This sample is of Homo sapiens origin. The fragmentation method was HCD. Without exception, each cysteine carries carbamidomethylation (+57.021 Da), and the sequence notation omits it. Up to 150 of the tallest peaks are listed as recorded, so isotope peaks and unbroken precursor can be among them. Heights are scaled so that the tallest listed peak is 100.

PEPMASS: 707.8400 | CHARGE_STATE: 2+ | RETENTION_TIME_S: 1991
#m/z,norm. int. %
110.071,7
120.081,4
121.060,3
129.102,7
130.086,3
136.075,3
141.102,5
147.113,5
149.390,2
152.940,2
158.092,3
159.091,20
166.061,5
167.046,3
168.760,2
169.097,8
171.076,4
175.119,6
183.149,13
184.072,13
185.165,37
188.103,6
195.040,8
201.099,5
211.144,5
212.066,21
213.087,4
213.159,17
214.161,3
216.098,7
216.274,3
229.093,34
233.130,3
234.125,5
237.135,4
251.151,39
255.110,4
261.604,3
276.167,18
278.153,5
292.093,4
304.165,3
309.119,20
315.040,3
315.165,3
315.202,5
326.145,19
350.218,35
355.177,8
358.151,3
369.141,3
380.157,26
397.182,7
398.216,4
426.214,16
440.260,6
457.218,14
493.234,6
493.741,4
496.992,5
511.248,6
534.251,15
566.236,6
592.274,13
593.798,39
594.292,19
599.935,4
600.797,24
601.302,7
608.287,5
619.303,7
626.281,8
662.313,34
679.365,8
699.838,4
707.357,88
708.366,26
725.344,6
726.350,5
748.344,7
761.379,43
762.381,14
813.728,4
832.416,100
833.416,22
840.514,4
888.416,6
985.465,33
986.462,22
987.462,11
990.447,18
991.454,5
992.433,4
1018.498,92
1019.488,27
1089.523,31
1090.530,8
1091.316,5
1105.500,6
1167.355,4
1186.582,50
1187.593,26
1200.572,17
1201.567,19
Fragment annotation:
mz,ion
175.12,y1 +R
276.17,y2 +T
534.25,y4 +EE
662.31,y5 +Q
761.38,y6 +V
832.42,y7 +A
1018.50,y8 +W
1089.52,y9 +A
1186.58,y10 +P
593.80,y10²⁺
229.09,b2 +NN
326.15,b3 +P
397.18,b4 +A
158.09,y1-NH3
212.07,b2-NH3
309.12,b3-NH3
380.16,b4-NH3
566.24,b5-NH3
201.10,a2
141.10,int PA-CO
169.10,int PA
355.18,int PAW
426.21,int PAWA
159.09,imm W
762.38,y6 iso1
833.42,y7 iso1
1090.53,y9 iso1
1187.59,y10 iso1
ID: NNPAWAVQEETR
Chance of being right: 0.99
Monoisotopic mass: 1413.6637 Da | Precursor mass error: +1.2 ppm | From protein: Sialic acid-binding Ig-like lectin 7 (SIGLEC7, Q9Y286) | Species: Homo sapiens | Observed mass: 1413.665 Da